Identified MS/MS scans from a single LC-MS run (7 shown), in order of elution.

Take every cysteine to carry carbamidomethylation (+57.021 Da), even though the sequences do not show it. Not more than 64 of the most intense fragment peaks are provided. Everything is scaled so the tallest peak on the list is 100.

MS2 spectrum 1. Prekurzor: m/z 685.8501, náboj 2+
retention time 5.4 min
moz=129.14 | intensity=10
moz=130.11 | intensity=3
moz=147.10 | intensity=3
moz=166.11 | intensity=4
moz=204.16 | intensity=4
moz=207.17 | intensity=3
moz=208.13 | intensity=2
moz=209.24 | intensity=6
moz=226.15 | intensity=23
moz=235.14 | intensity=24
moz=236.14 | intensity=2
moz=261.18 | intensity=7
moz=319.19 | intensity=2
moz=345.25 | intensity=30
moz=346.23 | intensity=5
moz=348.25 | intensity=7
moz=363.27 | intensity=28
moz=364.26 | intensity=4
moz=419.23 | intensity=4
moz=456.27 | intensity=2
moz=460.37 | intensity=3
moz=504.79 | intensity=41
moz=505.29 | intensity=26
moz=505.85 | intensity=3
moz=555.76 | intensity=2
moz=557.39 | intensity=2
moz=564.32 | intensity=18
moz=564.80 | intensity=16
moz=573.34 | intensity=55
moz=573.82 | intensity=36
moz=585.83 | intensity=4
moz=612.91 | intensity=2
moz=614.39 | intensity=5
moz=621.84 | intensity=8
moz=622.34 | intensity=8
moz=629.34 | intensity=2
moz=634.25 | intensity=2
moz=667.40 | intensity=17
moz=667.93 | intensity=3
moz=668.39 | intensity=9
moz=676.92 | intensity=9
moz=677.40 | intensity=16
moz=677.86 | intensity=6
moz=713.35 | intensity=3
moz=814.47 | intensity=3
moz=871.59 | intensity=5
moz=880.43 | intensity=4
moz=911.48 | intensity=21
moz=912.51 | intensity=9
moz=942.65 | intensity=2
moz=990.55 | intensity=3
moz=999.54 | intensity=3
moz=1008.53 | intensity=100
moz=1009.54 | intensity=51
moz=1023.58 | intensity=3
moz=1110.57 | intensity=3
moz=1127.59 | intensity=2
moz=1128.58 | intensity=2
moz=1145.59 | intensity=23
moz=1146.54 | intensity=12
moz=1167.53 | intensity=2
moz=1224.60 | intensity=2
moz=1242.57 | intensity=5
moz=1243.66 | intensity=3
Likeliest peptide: KPHPPTYMASGGK
Probability correct: 0.99
Modified residues: none
Calculated mass: 1369.6813 Da
Source protein: Luciferase family protein (Nmar_1109, A9A4M7)
Position in protein: 174-186
Species: Nitrosopumilus maritimus
Assignments: [(147.10, "y1"), (204.16, "y2"), (261.18, "y3"), (348.25, "y4"), (419.23, "y5"), (713.35, "y7"), (814.47, "y8"), (911.48, "y9"), (456.27, "y9^2"), (1008.53, "y10"), (504.79, "y10^2"), (1145.59, "y11"), (573.34, "y11^2"), (1242.57, "y12"), (621.84, "y12^2"), (226.15, "b2"), (363.27, "b3"), (460.37, "b4"), (557.39, "b5"), (1023.58, "b9"), (1110.57, "b10"), (1167.53, "b11"), (129.14, "y1-18"), (990.55, "y10-18"), (1127.59, "y11-18"), (1128.58, "y11-17"), (564.32, "y11-18^2"), (209.24, "b2-17"), (345.25, "b3-18"), (676.92, "precursor-18^2"), (364.26, "b3 iso1"), (912.51, "y9 iso1"), (1009.54, "y10 iso1"), (1146.54, "y11 iso1"), (1243.66, "y12 iso1")]

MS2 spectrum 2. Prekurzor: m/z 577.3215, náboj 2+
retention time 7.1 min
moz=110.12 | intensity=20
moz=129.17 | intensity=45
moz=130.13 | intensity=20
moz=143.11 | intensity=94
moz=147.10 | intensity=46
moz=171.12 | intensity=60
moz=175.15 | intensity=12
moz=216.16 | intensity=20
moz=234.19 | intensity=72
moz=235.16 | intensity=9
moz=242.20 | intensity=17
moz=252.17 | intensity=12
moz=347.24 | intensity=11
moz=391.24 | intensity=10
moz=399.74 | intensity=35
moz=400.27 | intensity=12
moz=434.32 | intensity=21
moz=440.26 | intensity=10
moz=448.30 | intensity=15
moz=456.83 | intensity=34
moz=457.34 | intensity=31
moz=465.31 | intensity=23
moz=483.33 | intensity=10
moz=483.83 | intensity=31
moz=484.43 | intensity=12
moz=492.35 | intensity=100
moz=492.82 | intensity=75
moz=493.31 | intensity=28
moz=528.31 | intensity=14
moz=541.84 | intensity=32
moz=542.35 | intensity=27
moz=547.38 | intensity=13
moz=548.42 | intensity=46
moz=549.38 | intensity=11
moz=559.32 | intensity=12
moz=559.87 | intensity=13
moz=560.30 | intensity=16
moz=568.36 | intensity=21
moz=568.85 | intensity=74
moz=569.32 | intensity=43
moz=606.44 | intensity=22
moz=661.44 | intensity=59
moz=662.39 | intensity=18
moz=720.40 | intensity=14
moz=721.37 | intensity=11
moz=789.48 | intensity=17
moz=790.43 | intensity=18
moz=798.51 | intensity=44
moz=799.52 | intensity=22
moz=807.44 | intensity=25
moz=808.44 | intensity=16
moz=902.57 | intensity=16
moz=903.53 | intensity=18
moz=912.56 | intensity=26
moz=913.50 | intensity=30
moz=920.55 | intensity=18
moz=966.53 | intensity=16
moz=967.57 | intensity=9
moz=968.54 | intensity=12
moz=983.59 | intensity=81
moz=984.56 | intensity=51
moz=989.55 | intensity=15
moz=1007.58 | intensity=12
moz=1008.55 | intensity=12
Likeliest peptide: AVANHLNSLSK
Probability correct: 0.99
Modified residues: none
Calculated mass: 1152.6251 Da
Source protein: Aspartokinase (Nmar_1754, A9A2X3)
Position in protein: 20-30
Species: Nitrosopumilus maritimus
Assignments: [(147.10, "y1"), (234.19, "y2"), (347.24, "y3"), (434.32, "y4"), (548.42, "y5"), (661.44, "y6"), (798.51, "y7"), (399.74, "y7^2"), (912.56, "y8"), (456.83, "y8^2"), (983.59, "y9"), (492.35, "y9^2"), (541.84, "y10^2"), (171.12, "b2"), (242.20, "b3"), (606.44, "b6"), (720.40, "b7"), (807.44, "b8"), (920.55, "b9"), (1007.58, "b10"), (129.17, "y1-18"), (216.16, "y2-18"), (966.53, "y9-17"), (789.48, "b8-18"), (790.43, "b8-17"), (902.57, "b9-18"), (903.53, "b9-17"), (989.55, "b10-18"), (143.11, "a2"), (465.31, "a5"), (568.36, "precursor-18^2"), (110.12, "imm H"), (549.38, "y5 iso1"), (662.39, "y6 iso1"), (799.52, "y7 iso1"), (808.44, "b8 iso1"), (967.57, "y9-17 iso1"), (984.56, "y9 iso1")]

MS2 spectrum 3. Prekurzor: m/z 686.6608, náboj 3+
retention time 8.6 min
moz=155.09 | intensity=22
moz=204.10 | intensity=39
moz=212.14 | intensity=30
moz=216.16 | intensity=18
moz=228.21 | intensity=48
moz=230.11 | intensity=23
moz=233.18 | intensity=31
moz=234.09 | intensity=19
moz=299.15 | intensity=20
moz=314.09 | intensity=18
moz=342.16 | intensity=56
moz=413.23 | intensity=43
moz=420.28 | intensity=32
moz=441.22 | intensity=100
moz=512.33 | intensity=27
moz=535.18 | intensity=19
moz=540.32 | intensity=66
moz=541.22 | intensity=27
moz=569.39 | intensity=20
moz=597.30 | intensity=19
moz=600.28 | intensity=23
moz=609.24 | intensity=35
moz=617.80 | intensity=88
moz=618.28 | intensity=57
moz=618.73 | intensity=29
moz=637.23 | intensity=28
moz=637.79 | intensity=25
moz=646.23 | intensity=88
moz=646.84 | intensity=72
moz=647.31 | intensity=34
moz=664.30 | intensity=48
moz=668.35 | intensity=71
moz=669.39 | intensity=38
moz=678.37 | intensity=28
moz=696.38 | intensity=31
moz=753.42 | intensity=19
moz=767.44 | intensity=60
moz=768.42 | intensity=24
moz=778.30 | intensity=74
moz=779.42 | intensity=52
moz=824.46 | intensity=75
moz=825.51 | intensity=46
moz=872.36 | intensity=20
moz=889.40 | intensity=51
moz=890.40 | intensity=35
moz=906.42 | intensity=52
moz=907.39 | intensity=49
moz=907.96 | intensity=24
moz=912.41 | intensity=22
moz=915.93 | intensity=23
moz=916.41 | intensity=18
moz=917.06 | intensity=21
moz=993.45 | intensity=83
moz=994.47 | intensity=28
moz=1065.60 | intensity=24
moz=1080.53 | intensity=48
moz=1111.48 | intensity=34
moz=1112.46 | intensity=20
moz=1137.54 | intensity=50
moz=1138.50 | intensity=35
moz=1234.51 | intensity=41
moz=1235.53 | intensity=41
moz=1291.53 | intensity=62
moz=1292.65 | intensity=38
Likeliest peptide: VKPEDVVGPGSSQNEDSEGK
Probability correct: 0.99
Modified residues: none
Calculated mass: 2056.9549 Da
Source protein: Uncharacterized protein (Nmar_0712, A9A4B9)
Position in protein: 92-111
Species: Nitrosopumilus maritimus
Assignments: [(204.10, "y2"), (420.28, "y4"), (535.18, "y5"), (664.30, "y6"), (778.30, "y7"), (906.42, "y8"), (993.45, "y9"), (1080.53, "y10"), (1137.54, "y11"), (1234.51, "y12"), (617.80, "y12^2"), (1291.53, "y13"), (646.23, "y13^2"), (915.93, "y18^2"), (228.21, "b2"), (668.35, "b6"), (767.44, "b7"), (824.46, "b8"), (1065.60, "b11"), (753.42, "b15-18^2"), (569.39, "y11^2 or b5"), (669.39, "b6 iso1"), (768.42, "b7 iso1"), (825.51, "b8 iso1"), (994.47, "y9 iso1"), (1138.50, "y11 iso1"), (1292.65, "y13 iso1")]

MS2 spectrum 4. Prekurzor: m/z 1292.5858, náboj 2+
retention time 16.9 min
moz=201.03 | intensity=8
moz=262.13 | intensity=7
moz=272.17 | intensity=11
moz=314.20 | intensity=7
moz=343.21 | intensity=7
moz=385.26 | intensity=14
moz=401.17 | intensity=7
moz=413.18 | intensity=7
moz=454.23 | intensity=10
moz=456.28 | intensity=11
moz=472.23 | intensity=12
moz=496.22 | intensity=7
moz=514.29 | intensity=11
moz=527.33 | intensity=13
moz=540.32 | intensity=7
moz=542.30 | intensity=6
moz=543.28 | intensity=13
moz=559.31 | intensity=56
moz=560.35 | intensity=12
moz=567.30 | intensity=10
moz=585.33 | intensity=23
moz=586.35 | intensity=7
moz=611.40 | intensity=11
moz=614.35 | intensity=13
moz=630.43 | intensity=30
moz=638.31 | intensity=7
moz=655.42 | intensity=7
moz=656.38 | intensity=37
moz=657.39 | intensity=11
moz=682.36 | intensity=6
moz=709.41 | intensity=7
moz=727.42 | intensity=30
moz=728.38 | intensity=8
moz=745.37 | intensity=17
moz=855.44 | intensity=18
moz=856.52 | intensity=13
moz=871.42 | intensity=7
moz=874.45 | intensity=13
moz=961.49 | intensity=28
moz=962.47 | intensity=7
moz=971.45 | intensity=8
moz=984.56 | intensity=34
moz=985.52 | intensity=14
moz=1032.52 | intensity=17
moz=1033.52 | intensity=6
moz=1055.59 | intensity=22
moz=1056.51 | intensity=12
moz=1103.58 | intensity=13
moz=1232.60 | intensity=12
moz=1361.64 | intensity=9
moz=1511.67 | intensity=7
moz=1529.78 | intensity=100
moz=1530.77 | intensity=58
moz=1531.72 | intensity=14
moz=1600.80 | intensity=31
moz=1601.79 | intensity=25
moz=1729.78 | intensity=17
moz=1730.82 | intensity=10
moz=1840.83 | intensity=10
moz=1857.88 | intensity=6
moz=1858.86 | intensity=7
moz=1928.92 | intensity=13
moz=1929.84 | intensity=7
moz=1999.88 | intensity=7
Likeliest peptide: LAEAEAAAQEAPAEEAASEDAPAEDK
Probability correct: 0.99
Modified residues: none
Calculated mass: 2583.1460 Da
Source protein: 30S ribosomal protein S24e (Nmar_0535, A9A218)
Position in protein: 106-131
Species: Nitrosopumilus maritimus
Assignments: [(262.13, "y2"), (559.31, "y5"), (630.43, "y6"), (745.37, "y7"), (874.45, "y8"), (961.49, "y9"), (1032.52, "y10"), (1103.58, "y11"), (1232.60, "y12"), (1361.64, "y13"), (1529.78, "y15"), (1600.80, "y16"), (1729.78, "y17"), (1857.88, "y18"), (1928.92, "y19"), (1999.88, "y20"), (314.20, "b3"), (385.26, "b4"), (514.29, "b5"), (585.33, "b6"), (656.38, "b7"), (727.42, "b8"), (855.44, "b9"), (984.56, "b10"), (1055.59, "b11"), (542.30, "y5-17"), (1511.67, "y15-18"), (1840.83, "y18-17"), (496.22, "b5-18"), (567.30, "b6-18"), (638.31, "b7-18"), (709.41, "b8-18"), (560.35, "y5 iso1"), (586.35, "b6 iso1"), (657.39, "b7 iso1"), (962.47, "y9 iso1"), (985.52, "b10 iso1"), (1033.52, "y10 iso1"), (1056.51, "b11 iso1"), (1530.77, "y15 iso1"), (1601.79, "y16 iso1"), (1730.82, "y17 iso1"), (1858.86, "y18 iso1"), (1929.84, "y19 iso1")]

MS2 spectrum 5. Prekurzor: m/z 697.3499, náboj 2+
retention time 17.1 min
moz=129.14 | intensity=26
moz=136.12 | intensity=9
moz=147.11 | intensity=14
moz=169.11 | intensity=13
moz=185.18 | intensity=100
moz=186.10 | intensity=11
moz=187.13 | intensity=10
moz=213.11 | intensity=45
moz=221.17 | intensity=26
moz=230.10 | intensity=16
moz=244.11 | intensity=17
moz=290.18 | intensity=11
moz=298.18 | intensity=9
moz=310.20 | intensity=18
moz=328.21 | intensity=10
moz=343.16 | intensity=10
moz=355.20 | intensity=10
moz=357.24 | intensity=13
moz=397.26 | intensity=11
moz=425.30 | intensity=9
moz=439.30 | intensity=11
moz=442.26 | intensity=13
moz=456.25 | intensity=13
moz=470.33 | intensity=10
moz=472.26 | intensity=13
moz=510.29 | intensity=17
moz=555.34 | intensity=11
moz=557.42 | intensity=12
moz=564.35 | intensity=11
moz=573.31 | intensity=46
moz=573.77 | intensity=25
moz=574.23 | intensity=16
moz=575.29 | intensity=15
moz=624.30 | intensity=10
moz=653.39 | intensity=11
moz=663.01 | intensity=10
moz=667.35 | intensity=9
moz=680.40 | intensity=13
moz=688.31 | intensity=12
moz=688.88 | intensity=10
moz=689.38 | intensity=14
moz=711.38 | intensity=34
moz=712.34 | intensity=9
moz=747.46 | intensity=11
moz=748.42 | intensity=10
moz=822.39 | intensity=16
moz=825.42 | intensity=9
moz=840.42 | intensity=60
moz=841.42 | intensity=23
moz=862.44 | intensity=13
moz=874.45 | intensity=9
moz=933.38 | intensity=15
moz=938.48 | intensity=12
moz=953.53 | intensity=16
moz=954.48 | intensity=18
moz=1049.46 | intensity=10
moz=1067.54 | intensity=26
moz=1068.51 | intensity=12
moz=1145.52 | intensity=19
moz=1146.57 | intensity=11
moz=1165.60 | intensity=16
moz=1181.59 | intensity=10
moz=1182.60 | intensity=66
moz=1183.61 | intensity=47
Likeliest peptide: LVNELETEATM(+15.99)K
Probability correct: 0.90
Modified residues: oxidation on M11
Calculated mass: 1392.6806 Da
Source protein: Uncharacterized protein (Nmar_1305, A9A2G2)
Position in protein: 31-42
Species: Nitrosopumilus maritimus
Assignments: [(147.11, "y1"), (825.42, "y7"), (938.48, "y8"), (1067.54, "y9"), (1181.59, "y10"), (213.11, "b2"), (456.25, "b4"), (129.14, "y1-18"), (1049.46, "y9-18"), (310.20, "b3-17"), (439.30, "b4-17"), (680.40, "b6-18"), (185.18, "a2"), (688.31, "precursor-18^2"), (1068.51, "y9 iso1")]

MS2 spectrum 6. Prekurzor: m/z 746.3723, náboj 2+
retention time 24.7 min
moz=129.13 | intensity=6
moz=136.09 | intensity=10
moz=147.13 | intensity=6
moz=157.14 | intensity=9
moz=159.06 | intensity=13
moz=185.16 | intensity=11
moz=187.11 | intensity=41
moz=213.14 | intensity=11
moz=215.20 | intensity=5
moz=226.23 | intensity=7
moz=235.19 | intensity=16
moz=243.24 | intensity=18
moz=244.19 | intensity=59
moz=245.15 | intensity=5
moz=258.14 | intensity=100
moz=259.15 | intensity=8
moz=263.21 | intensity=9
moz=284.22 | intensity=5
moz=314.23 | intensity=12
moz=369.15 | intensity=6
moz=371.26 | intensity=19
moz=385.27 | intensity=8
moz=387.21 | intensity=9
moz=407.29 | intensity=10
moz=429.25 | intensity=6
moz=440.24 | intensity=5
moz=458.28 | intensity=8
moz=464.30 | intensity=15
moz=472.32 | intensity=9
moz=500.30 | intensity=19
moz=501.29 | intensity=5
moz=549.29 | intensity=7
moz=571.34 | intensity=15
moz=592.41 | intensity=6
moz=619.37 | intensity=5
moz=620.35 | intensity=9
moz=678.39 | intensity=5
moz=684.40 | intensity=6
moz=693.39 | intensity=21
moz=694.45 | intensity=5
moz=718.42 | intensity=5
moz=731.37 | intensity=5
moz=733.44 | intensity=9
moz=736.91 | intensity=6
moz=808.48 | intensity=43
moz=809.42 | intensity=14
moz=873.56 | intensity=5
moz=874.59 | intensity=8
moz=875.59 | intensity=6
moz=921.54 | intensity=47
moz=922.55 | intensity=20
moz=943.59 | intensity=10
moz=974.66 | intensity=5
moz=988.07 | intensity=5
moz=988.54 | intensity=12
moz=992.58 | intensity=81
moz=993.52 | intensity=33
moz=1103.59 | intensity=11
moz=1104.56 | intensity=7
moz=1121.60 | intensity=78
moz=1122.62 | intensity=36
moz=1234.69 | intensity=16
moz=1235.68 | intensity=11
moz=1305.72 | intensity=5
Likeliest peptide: DAALEALDTQGYPK
Probability correct: 0.99
Modified residues: none
Calculated mass: 1490.7253 Da
Source protein: Lysine biosynthesis enzyme LysX (Nmar_1295, A9A1L2)
Position in protein: 113-126
Species: Nitrosopumilus maritimus
Assignments: [(147.13, "y1"), (244.19, "y2"), (407.29, "y3"), (464.30, "y4"), (592.41, "y5"), (693.39, "y6"), (808.48, "y7"), (921.54, "y8"), (992.58, "y9"), (1121.60, "y10"), (1234.69, "y11"), (1305.72, "y12"), (187.11, "b2"), (258.14, "b3"), (371.26, "b4"), (500.30, "b5"), (571.34, "b6"), (684.40, "b7"), (129.13, "y1-18"), (226.23, "y2-18"), (974.66, "y9-18"), (1103.59, "y10-18"), (159.06, "a2"), (472.32, "a5"), (136.09, "imm Y"), (501.29, "b5 iso1"), (694.45, "y6 iso1"), (809.42, "y7 iso1"), (922.55, "y8 iso1"), (993.52, "y9 iso1"), (1122.62, "y10 iso1"), (1235.68, "y11 iso1")]

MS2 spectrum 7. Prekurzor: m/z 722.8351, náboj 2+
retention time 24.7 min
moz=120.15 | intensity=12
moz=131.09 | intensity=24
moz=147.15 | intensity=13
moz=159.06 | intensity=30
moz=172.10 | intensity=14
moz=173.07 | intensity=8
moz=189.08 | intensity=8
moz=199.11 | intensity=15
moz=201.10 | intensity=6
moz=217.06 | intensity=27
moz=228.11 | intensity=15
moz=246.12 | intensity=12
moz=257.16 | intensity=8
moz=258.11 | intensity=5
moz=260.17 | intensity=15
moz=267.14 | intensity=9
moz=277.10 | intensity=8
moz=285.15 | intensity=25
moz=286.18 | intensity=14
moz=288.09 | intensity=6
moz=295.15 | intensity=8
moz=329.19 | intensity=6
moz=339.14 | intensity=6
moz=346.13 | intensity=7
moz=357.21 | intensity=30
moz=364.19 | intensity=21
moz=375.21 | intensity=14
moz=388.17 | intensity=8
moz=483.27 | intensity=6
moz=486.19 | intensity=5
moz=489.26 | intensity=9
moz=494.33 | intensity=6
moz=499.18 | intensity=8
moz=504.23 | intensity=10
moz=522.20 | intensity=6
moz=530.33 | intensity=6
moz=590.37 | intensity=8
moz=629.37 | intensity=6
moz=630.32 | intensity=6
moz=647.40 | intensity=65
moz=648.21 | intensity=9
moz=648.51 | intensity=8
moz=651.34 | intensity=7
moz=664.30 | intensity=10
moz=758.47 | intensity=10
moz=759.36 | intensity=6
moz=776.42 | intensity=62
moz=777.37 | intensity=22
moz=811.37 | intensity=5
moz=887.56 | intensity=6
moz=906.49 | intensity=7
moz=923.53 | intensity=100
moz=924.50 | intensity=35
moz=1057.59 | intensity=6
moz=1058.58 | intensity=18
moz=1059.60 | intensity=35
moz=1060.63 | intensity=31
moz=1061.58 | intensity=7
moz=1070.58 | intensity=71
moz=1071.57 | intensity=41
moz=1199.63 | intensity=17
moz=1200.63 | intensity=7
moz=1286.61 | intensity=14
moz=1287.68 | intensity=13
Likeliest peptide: SASEFFEGTNDIK
Probability correct: 0.99
Modified residues: none
Calculated mass: 1443.6518 Da
Source protein: Copper amine oxidase-like protein (Nmar_0471, A9A181)
Position in protein: 50-62
Species: Nitrosopumilus maritimus
Assignments: [(147.15, "y1"), (260.17, "y2"), (489.26, "y4"), (590.37, "y5"), (647.40, "y6"), (776.42, "y7"), (923.53, "y8"), (1070.58, "y9"), (1199.63, "y10"), (1286.61, "y11"), (159.06, "b2"), (246.12, "b3"), (522.20, "b5"), (629.37, "y6-18"), (630.32, "y6-17"), (758.47, "y7-18"), (906.49, "y8-17"), (228.11, "b3-18"), (357.21, "b4-18"), (504.23, "b5-18"), (651.34, "b6-18"), (131.09, "a2"), (494.33, "a5"), (375.21, "b4 or y3"), (120.15, "imm F"), (648.21, "y6 iso1"), (777.37, "y7 iso1"), (924.50, "y8 iso1"), (1071.57, "y9 iso1"), (1200.63, "y10 iso1"), (1287.68, "y11 iso1")]

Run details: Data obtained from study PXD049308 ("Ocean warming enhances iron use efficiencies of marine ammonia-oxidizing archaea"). The biological material was derived from Nitrosopumilus maritimus SCM1. Proteins were subjected to digestion with trypsin. The instrument was Orbitrap Fusion. Expect fragment mass errors of up to 0.5 m/z.